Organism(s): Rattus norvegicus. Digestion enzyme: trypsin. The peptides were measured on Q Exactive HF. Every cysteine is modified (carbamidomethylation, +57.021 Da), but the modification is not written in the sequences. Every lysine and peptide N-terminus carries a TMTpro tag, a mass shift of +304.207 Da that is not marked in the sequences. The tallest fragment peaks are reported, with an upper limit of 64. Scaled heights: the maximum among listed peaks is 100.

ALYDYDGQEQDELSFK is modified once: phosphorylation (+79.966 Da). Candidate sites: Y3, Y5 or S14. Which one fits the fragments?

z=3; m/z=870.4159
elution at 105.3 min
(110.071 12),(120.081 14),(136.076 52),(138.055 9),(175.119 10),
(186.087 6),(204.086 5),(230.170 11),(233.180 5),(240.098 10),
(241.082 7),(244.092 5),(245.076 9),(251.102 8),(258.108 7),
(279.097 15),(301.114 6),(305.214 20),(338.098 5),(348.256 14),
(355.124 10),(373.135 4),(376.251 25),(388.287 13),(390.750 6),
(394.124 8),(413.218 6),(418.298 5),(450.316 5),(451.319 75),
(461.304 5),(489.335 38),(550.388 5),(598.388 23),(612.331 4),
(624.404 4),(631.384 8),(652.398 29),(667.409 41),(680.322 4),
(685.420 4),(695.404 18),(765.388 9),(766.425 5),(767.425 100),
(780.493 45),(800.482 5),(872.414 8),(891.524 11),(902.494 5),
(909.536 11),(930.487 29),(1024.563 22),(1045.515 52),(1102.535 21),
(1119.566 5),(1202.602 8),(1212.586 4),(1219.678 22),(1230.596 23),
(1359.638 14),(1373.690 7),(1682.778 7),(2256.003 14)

Modification at S14 explains b5 at 930.487, b6 at 1045.515 and b8 at 1230.596; modification at Y5 does not. Ion(s) b3 at 652.398, b4 at 767.425 and b6 at 1045.515: match for S14, no match for Y3. It is on S14, making the peptide ALYDYDGQEQDELS(+79.97)FK.

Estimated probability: 0.99
Ion assignments:
m/z 120.081: Imm-F
m/z 136.076: Imm-Y
m/z 186.087: internal-GQ
m/z 240.098: internal-QE-H2O
m/z 244.092: internal-QD
m/z 245.076: internal-DE
m/z 251.102: internal-YD-CO
m/z 258.108: internal-QE
m/z 279.097: internal-YD
m/z 301.114: internal-DGQ
m/z 305.214: tag ion
m/z 348.256: a1
m/z 355.124: internal-EQD-H2O
m/z 373.135: internal-EQD
m/z 376.251: b1
m/z 390.750: y4-H3PO4^2
m/z 394.124: internal-DYD
m/z 451.319: y1
m/z 489.335: b2
m/z 598.388: y2
m/z 624.404: a3
m/z 652.398: b3
m/z 667.409: y3-H3PO4
m/z 765.388: y3
m/z 767.425: b4
m/z 780.493: y4-H3PO4
m/z 902.494: a5
m/z 909.536: y5-H3PO4
m/z 930.487: b5
m/z 1024.563: y6-H3PO4
m/z 1045.515: b6
m/z 1102.535: b7
m/z 1202.602: a8
m/z 1212.586: b8-H2O
m/z 1230.596: b8
m/z 1359.638: b9